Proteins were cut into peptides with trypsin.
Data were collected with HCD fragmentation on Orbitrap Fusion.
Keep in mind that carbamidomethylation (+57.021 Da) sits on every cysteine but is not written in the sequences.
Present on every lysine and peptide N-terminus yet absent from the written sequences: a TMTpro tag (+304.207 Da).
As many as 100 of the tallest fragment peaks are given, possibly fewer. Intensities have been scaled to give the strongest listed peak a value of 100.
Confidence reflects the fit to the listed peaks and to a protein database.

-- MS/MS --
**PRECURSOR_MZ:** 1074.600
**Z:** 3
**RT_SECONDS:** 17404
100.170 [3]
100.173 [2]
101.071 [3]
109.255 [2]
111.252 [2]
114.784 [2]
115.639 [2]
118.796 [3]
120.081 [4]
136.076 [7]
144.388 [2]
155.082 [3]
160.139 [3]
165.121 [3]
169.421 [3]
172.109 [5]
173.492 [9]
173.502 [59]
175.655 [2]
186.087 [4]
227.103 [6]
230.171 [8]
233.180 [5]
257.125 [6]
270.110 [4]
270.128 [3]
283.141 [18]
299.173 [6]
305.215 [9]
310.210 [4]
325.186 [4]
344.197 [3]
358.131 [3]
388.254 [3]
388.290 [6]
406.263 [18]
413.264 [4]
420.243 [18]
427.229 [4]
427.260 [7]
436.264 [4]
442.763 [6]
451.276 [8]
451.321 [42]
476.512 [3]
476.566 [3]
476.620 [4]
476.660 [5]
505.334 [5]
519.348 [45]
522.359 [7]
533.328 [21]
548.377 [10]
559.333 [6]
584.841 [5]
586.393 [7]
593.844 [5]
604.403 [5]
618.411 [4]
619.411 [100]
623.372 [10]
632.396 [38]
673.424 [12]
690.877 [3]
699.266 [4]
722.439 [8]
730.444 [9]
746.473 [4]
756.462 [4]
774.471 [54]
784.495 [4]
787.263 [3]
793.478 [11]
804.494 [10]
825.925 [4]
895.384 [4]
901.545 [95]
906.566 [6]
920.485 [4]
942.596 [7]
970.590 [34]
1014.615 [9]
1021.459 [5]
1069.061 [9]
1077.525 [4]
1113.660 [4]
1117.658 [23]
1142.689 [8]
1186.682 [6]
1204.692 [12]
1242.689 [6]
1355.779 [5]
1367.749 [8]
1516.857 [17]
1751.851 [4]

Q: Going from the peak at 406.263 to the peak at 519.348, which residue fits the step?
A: They sit 113.085 apart, and that matches leucine or isoleucine (L/I) (residue mass 113.084).

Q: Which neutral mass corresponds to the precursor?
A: In daltons, 3220.778, from (m/z − 1.00728) × 3.

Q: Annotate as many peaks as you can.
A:
m/z 101.071: Q immonium
m/z 120.081: F immonium
m/z 136.076: Y immonium
m/z 155.082: int PG
m/z 186.087: int QG
m/z 257.125: int QGA
m/z 283.141: int PGQ
m/z 299.173: int GLQ
m/z 305.215: intact tag
m/z 310.210: y3^2
m/z 344.197: int PVF
m/z 406.263: b1
m/z 442.763: y6-17^2
m/z 451.276: y6^2
m/z 451.321: y1
m/z 505.334: y2-17
m/z 519.348: b2
m/z 522.359: y2
m/z 619.411: y3
m/z 673.424: b4
m/z 730.444: y4-17
m/z 746.473: a5
m/z 756.462: b5-18
m/z 774.471: b5
m/z 804.494: y5
m/z 901.545: y6
m/z 942.596: a7
m/z 970.590: b7
m/z 1117.658: b8
m/z 1142.689: y9
m/z 1186.682: b9-18
m/z 1204.692: b9
m/z 1367.749: b10

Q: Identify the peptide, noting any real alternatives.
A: TLPGTPVFSYGDELGLQGALPGQPAK (0.99)